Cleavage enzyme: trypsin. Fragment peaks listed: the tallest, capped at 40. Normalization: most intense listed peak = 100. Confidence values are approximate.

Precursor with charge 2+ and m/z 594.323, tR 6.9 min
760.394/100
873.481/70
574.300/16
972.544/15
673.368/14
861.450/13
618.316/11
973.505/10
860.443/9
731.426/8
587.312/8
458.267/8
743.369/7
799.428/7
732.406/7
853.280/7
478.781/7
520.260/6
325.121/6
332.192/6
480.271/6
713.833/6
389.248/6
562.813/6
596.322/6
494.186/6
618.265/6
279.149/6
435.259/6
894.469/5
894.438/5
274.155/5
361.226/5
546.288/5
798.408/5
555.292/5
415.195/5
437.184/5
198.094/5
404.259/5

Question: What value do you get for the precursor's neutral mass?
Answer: Subtract 1.00728 from the m/z and multiply the result by 2: 1186.631 Da.

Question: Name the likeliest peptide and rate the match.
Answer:
1) NTVISVNPSTR (prob. 99%)

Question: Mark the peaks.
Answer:
mz,ion
574.300,y5+
673.368,y6+
743.369,y7-NH3+
760.394,y7+
873.481,y8+
894.469,b9-H2O+
972.544,y9+